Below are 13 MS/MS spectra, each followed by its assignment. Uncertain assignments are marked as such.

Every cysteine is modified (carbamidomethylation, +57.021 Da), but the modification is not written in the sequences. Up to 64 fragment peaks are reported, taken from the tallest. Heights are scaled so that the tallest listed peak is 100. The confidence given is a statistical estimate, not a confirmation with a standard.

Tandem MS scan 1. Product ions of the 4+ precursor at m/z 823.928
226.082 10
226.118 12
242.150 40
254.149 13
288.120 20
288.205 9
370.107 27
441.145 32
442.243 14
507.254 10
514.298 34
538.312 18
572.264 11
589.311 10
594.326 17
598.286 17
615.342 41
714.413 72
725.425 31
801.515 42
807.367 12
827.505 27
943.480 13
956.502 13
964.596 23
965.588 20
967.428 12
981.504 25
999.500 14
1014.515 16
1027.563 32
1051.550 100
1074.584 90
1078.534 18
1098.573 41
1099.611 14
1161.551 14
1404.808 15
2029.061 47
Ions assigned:
288.205	y2 +IR
514.298	y4 +PE
615.342	y5 +T
714.413	y6 +V
827.505	y7 +I
1027.563	y9 +AE
999.500	b10
1098.573	b11 +V
981.504	b10-H2O
242.150	internal AGL
Interpretation: AQESQLTAGLVPLGSNEPSDSLAAEIVTPEIR
Confidence: 0.90
Chemical formula: C141H234N38O52; Monoisotopic mass: 3291.6834 Da; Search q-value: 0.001; Observed mass: 3291.683 Da; Residues whose order the peaks leave open: A1-L10, P12-A23, A24-E25, P29-E30, I31-R32

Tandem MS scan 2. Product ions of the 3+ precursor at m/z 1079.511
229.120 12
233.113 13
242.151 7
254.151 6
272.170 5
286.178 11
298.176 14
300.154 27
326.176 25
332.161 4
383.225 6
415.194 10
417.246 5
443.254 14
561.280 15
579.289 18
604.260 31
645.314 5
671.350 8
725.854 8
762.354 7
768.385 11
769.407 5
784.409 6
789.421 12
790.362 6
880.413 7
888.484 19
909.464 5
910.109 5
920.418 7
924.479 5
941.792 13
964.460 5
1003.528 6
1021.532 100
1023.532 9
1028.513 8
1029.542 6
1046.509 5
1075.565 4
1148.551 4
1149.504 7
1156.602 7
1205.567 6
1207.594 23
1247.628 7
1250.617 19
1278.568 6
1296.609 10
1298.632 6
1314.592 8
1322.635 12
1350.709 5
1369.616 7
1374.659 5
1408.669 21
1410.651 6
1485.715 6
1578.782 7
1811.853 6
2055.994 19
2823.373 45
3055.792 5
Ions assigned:
233.113	y2 +VD
443.254	y4 +PI
768.385	y7 +SHT
924.479	y9 +GV
1021.532	y10 +P
1207.594	y11 +W
1322.635	y12 +D
1485.715	y13 +Y
286.178	b3 +SVV
964.460	b8
1003.528	y10-H2O
1149.504	b10-NH3
1408.669	b12-H2O
254.151	internal PGV
579.289	internal PGVSHT
604.260	internal PDIYD
Interpretation: SVVWNTNYDSFLPDIYDWPGVSHTPIVD
Confidence: 0.90
Chemical formula: C151H210N34O46; Monoisotopic mass: 3235.5138 Da; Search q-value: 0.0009; Observed mass: 3235.511 Da; Residues whose order the peaks leave open: S1-V3, W4-Y8, D9-I15, G20-V21, S22-T24, P25-I26, V27-D28

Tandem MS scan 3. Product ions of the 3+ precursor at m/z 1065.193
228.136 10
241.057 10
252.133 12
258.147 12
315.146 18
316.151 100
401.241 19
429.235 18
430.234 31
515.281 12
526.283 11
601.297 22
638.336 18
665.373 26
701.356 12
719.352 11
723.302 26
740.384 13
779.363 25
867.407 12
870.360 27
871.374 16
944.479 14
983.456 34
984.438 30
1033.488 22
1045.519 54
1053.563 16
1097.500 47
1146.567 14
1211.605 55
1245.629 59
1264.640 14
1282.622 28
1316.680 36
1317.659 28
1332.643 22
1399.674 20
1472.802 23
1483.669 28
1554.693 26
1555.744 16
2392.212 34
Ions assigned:
723.302	y6
870.360	y7 +F
983.456	y8 +L
1097.500	y9 +N
1483.669	y13
1554.693	y14 +A
316.151	b3 +TVD
429.235	b4 +L
526.283	b5 +P
1332.643	y12-CH4SO
1146.567	y20-H2O^2+
401.241	a4
Interpretation: TVDLPIMNSLQWQLASDALNLFM[Oxidation]ENEGK
Confidence: 0.90
Chemical formula: C140H221N35O46S2; Monoisotopic mass: 3192.5471 Da; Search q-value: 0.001; Observed mass: 3192.557 Da; Residues whose order the peaks leave open: T1-D3, I6-L14, S16-L19, M23-K28

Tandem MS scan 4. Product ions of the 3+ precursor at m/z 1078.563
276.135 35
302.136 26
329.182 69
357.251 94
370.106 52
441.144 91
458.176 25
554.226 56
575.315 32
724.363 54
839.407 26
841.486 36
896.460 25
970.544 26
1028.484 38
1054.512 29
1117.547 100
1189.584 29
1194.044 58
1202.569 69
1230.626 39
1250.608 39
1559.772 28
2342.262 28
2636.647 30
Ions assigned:
357.251	y3 +PIK
841.486	y7
1117.547	y9 +M[Oxidation]E
1230.626	y10 +I
1559.772	y13 +SEL
329.182	b3 +TVQ
575.315	b5 +VF
1250.608	b11
Interpretation: TVQVFQTADPYTPILSELIM[Oxidation]ENIEQPIK
Confidence: 0.90
Chemical formula: C146H233N33O47S; Monoisotopic mass: 3232.6577 Da; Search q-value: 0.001; Observed mass: 3232.667 Da; Residues whose order the peaks leave open: T1-Q3, V4-F5, Q6-Y11, T12-L15, S16-L18, M20-E21, N22-Q25, P26-K28

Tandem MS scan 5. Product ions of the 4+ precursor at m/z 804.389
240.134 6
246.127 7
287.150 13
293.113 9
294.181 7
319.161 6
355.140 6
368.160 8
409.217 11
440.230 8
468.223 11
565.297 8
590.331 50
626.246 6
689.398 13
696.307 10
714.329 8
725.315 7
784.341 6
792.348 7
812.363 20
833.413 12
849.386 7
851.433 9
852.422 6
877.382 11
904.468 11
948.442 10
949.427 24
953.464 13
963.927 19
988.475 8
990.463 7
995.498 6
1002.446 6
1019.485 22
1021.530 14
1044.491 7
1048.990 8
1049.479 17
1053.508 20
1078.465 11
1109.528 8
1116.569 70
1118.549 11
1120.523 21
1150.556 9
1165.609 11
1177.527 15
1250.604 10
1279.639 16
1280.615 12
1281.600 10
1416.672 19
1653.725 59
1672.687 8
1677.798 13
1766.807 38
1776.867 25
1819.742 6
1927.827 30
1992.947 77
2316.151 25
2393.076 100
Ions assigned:
590.331	y5
689.398	y6 +V
904.468	y8 +NT
1116.569	y10 +PD
1279.639	y11 +Y
1416.672	y12 +H
1677.798	y14 +NF
1776.867	y15 +V
953.464	y16^2+ +E
1992.947	y17 +S
1053.508	y18^2+ +L
2316.151	y20 +PL
368.160	b3 +GFY
626.246	b5 +EE
725.315	b6 +V
1109.528	b10
287.150	y5-NH3^2+
988.475	y17-NH3^2+
1044.491	y18-H2O^2+
Interpretation: GFYEEVSSPLLSEVNFHYPDNTVNSLTR
Confidence: 0.99
Chemical formula: C144H212N36O48; Monoisotopic mass: 3213.5255 Da; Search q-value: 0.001; Observed mass: 3213.527 Da; Residues whose order the peaks leave open: G1-Y3, P9-L10, N15-F16, P19-D20, N21-T22, N24-R28

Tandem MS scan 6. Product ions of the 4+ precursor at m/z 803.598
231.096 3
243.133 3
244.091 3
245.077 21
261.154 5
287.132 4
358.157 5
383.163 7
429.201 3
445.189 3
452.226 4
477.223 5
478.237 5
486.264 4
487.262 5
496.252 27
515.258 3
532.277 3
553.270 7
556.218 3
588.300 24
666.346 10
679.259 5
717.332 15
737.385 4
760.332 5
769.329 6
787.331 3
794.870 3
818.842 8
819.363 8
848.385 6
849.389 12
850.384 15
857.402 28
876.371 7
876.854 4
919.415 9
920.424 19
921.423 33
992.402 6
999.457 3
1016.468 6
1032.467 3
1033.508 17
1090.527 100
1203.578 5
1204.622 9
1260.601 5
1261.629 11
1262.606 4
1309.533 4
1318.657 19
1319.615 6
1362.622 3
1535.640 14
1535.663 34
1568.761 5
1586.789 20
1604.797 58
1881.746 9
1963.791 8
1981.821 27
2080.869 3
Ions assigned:
261.154	y2 +NK
477.223	y4 +SE
760.332	y7 +PAD
857.402	y8 +P
429.201	y8^2+
1309.533	y12
1535.663	y14 +PE
818.842	y15^2+ +T
876.371	y16^2+ +D
1981.821	y18 +TE
2080.869	y19 +V
245.077	b2 +DE
358.157	b3 +L
445.189	b4 +S
1963.791	y18-H2O
556.218	b5-H2O
679.259	internal PEGEEH
Interpretation: DELSELDQSNVTEDTPEGEEHPPADSENK
Confidence: 0.90
Chemical formula: C130H199N35O60; Monoisotopic mass: 3210.3596 Da; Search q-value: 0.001; Observed mass: 3210.363 Da; Residues whose order the peaks leave open: D1-E2, E5-N10, T12-E13, P16-E17, G18-H21, P23-D25, S26-E27, N28-K29

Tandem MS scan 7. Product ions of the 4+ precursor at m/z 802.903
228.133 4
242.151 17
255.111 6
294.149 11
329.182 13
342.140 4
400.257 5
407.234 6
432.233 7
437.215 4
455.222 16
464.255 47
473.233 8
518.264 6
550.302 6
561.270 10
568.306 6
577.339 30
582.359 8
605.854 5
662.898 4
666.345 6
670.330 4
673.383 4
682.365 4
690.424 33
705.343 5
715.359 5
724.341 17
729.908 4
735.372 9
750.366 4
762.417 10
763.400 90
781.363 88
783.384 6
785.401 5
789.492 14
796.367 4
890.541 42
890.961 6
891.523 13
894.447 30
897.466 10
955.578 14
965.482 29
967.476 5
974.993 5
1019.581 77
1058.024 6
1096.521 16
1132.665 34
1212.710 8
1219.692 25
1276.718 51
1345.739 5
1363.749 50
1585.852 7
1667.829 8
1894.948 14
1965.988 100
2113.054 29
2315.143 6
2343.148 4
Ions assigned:
432.233	y3 +AWR
561.270	y4 +E
724.341	y5 +Y
781.363	y6 +G
894.447	y7 +L
965.482	y8 +A
1096.521	y9 +M
735.372	b13^2+
1667.829	b15 +PT
890.961	b16^2+ +L
1894.948	b17 +N
1965.988	b18 +A
2113.054	b19 +F
2315.143	b21 +MA
974.993	b18-NH3^2+
242.151	internal ALG
329.182	internal TLN
Interpretation: GPALQPHQHVFEQPTLNAFMALGYEAWR
Confidence: 0.90
Chemical formula: C148H214N40O39S; Monoisotopic mass: 3207.5713 Da; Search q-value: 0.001; Observed mass: 3207.583 Da; Residues whose order the peaks leave open: G1-Q13, P14-T15, A26-R28

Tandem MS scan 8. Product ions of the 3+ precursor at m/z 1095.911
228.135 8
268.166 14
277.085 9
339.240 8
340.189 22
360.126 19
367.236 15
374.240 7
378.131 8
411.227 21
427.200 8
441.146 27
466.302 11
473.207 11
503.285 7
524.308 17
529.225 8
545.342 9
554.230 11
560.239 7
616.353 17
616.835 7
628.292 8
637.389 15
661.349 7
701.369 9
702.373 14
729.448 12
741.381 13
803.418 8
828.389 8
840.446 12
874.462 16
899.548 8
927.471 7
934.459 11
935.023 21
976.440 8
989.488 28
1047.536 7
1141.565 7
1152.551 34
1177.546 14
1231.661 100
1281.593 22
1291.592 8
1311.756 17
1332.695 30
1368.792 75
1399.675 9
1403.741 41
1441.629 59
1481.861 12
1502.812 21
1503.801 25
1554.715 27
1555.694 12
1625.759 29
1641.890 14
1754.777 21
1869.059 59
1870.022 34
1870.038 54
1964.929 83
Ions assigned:
1231.661	y10
1332.695	y11 +T
1403.741	y12 +A
702.373	y12^2+
1502.812	y13 +V
1869.059	y17
935.023	y17^2+
277.085	b2 +EM[Oxidation]
378.131	b3 +T
360.126	b3-H2O
473.207	b4-H2O
560.239	b5-H2O
1399.675	b13-H2O
268.166	internal PGL
367.236	internal LVPG
466.302	internal PGLVV
529.225	internal PDSTQ
628.292	internal PDSTQV
Interpretation: EM[Oxidation]TISPDSTQVLVPGLVVATPYNVHVYALR
Confidence: 0.60
Observed mass: 3284.711 Da

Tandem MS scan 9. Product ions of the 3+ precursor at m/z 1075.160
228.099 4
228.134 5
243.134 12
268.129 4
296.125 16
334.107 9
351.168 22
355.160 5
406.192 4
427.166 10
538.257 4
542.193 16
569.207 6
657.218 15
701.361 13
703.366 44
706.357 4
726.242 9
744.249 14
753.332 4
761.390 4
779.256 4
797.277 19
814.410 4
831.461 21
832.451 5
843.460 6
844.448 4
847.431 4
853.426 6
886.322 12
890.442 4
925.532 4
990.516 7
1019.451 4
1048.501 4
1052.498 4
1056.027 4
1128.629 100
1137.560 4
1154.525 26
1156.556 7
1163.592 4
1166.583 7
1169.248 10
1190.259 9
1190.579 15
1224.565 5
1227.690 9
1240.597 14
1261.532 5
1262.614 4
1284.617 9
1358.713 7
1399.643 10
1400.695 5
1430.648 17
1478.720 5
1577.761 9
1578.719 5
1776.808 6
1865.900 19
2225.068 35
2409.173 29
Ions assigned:
406.192	y4
703.366	y7 +PTV
831.461	y8 +K
1128.629	y11 +PTV
1227.690	y12 +V
1865.900	y18
2225.068	y21 +DML
2409.173	y23 +AL
1240.597	y24^2+ +A
296.125	b3 +[Gln->pyro-Glu]-QPS
427.166	b4 +M
542.193	b5 +D
657.218	b6 +D
744.249	b7 +S
886.322	b9 +AA
726.242	b7-H2O
797.277	b8-H2O
268.129	a3
334.107	internal SMD
Interpretation: [Gln->pyro-Glu]-QPSMDDSAALDMLSSDFSDVPTVKPTVSDGK
Confidence: 0.90
Chemical formula: C136H215N33O53S2; Monoisotopic mass: 3222.4584 Da; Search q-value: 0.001; Observed mass: 3222.458 Da; Residues whose order the peaks leave open: Q1-S3, D11-L13, S14-D19, P21-V23, P25-V27, S28-K31

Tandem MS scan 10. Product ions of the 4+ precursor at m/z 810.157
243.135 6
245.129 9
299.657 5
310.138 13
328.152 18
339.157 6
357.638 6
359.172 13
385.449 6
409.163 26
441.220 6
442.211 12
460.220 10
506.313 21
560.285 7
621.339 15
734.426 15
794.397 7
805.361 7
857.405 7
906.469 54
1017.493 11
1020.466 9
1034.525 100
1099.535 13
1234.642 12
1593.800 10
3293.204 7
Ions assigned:
506.313	y4
621.339	y5 +D
734.426	y6 +I
906.469	y8 +GD
1034.525	y9 +Q
1234.642	y11 +TV
243.135	b2 +EL
1099.535	b10
1017.493	y9-NH3
245.129	internal PF
328.152	internal PTE
359.172	internal PFN
460.220	internal PFNT
Interpretation: ELPTEPPYTAYVGNLPFNTVQGDIDAIFR
Confidence: 0.90
Chemical formula: C149H221N35O46; Monoisotopic mass: 3236.6030 Da; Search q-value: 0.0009; Observed mass: 3236.599 Da; Residues whose order the peaks leave open: E1-L2, P3-A10, Y11-N18, T19-V20, G22-D23, A26-R29

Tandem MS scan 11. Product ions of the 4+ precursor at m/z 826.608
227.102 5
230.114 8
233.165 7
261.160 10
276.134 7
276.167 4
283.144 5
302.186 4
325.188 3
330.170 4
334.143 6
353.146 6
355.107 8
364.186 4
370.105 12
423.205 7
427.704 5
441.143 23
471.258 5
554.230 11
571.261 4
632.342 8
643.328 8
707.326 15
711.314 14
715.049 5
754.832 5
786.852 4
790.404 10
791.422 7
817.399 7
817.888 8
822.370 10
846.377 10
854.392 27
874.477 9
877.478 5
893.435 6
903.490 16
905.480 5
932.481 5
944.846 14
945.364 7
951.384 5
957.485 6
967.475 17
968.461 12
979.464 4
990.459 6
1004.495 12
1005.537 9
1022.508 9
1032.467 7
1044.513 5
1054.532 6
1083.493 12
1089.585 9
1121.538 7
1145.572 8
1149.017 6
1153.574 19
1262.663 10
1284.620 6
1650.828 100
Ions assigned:
423.205	y3 +TM[Oxidation]R
707.326	y5 +FH
854.392	y6 +F
427.704	y6^2+
967.475	y7 +L
1153.574	y9 +SV
1284.620	y10 +M
230.114	b2 +QT
643.328	y5-CH4SO
1089.585	y9-CH4SO
790.404	y13-H2O^2+
1650.828	y14-H2O
944.846	b18-H2O^2+
945.364	b18-NH3^2+
Interpretation: QTCASNSGHPTSCCSAAELMSVLFFHTM[Oxidation]R
Confidence: 0.90
Chemical formula: C135H211N41O46S5; Monoisotopic mass: 3302.4035 Da; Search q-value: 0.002; Observed mass: 3302.403 Da; Residues whose order the peaks leave open: Q1-T2, C3-L19, S21-V22, F25-H26, T27-R29

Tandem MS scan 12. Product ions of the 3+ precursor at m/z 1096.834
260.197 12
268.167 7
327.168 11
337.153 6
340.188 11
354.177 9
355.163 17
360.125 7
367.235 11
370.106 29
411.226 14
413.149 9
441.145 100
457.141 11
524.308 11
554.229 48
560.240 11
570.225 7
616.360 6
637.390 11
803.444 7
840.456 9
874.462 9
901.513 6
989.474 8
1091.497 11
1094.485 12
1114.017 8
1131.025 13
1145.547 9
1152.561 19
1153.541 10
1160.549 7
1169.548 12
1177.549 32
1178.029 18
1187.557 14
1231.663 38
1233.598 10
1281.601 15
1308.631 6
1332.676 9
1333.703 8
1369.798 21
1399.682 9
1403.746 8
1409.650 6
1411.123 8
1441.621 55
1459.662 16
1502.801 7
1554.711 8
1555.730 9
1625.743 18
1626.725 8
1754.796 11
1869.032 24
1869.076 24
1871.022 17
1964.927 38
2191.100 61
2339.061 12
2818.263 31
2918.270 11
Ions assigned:
260.197	y2 +LK
1094.485	y9
1459.662	y12 +DHI
1131.025	y19^2+
1187.557	y20^2+ +L
1308.631	y22^2+ +NQ
2818.263	y24 +SD
1409.650	y24^2+
1178.029	b21^2+
1441.621	y12-H2O
354.177	b4-H2O
355.163	b4-NH3
1169.548	b21-NH3^2+
Interpretation: QGSVVSDNQLTTLEDLEDHICDISEDDLK
Confidence: 0.90
Chemical formula: C135H218N36O57S; Monoisotopic mass: 3287.4987 Da; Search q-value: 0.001; Observed mass: 3287.480 Da; Residues whose order the peaks leave open: Q1-V5, S6-D7, N8-Q9, T11-E17, D18-I20, D22-D27, L28-K29

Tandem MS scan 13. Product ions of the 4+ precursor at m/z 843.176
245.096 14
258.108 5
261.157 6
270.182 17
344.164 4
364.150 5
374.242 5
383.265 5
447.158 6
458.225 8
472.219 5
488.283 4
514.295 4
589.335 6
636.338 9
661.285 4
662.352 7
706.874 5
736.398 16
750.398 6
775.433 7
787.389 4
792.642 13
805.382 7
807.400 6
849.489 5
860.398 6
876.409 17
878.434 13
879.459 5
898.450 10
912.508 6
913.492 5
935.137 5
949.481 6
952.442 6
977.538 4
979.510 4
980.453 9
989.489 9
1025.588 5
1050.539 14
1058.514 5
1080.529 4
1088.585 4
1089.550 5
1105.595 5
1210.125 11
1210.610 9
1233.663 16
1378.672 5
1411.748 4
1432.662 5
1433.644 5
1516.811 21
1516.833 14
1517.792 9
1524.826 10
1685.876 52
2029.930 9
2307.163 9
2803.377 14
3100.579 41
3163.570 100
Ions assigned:
261.157	y2 +NK
374.242	y3 +I
488.283	y4 +N
589.335	y5 +T
736.398	y6 +F
849.489	y7 +L
977.538	y8 +Q
1105.595	y9 +Q
1233.663	y10 +Q
1516.811	y13 +PSV
458.225	b4
805.382	b7 +PSY
876.409	b8 +A
989.489	b9 +L
1088.585	y9-NH3
750.398	y13-NH3^2+
1089.550	y19-NH3^2+
1058.514	b10-H2O
364.150	internal DFT
Interpretation: ISQEPSYALSVSDFTDLPSVQQQLFTNINK
Confidence: 0.90
Chemical formula: C150H233N37O51; Monoisotopic mass: 3368.6776 Da; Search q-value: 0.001; Observed mass: 3368.675 Da; Residues whose order the peaks leave open: I1-E4, P5-Y7, S10-L17, P18-V20, N29-K30

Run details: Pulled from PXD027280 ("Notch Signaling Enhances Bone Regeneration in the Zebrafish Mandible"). This one is from Danio rerio. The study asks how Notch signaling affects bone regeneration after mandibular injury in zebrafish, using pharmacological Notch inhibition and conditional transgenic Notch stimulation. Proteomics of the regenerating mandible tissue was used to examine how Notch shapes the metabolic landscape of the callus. For digestion, trypsin was used. These spectra were measured on Q Exactive HF. Fragment peaks have been charge-reduced to 1+ wherever their charge could be determined.